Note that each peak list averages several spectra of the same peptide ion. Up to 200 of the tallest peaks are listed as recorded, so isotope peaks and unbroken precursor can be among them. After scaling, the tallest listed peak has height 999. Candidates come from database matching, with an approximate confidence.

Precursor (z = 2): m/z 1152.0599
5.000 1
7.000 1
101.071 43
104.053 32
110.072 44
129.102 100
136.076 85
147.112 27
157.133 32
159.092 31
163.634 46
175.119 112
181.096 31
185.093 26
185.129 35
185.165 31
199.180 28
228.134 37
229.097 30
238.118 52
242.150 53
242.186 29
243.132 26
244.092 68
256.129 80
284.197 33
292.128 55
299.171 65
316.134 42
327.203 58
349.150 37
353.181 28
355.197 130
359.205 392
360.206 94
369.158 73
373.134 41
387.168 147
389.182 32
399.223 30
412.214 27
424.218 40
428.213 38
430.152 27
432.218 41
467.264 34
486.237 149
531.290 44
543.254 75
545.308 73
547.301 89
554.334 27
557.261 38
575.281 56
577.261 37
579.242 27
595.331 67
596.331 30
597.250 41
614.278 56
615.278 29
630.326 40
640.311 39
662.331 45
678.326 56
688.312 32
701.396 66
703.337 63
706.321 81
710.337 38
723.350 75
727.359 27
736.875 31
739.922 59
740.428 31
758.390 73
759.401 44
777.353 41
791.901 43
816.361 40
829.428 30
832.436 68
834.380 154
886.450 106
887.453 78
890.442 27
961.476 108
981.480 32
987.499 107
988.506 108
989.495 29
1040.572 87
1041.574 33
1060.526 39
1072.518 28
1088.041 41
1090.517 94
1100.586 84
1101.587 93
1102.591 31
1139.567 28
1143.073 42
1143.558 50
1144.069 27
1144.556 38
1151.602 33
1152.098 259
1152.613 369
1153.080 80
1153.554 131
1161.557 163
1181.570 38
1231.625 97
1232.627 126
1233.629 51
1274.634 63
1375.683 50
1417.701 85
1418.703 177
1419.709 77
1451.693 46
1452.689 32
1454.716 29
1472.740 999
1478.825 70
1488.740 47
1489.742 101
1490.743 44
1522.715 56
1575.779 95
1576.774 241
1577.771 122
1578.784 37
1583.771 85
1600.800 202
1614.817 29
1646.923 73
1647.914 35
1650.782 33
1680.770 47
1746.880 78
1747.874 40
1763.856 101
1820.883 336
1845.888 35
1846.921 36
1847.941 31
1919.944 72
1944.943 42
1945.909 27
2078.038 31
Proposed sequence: ALN(deam)EEGISAWMLTGAYHVPSR
Probability: 99%
Competing matches: none
Monoisotopic mass: 2302.1052 Da; Backbone bonds with an ion: 11 of 20; Protein match: Isoaspartyl dipeptidase (iadA, P39377)
Fragment matches: 104.053 [immonium M], 110.072 [immonium H], 136.076 [immonium Y], 157.133 [a_2], 159.092 [immonium W], 175.119 [y_1], 185.129 [b_2], 292.128 [internal GAY], 359.205 [y_3], 360.206 [y_3 iso1], 595.331 [y_5], 596.331 [y_5 iso1], 597.250 [b_6-18], 710.337 [b_7-18], 758.390 [y_6], 759.401 [y_6 iso1], 829.428 [y_7], 987.499 [y_9], 988.506 [y_9 iso1], 989.495 [y_9 iso2], 1100.586 [y_10], 1101.587 [y_10 iso1], 1102.591 [y_10 iso2], 1143.073 [precursor-18^2], 1143.558 [precursor-17^2], 1144.069 [precursor-17^2 iso1], 1144.556 [precursor-17^2 iso2], 1231.625 [y_11], 1232.627 [y_11 iso1], 1233.629 [y_11 iso2], 1488.740 [y_13], 1575.779 [y_14], 1944.943 [b_18]

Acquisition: Taxonomy: Escherichia coli. Fragment ions were generated by HCD.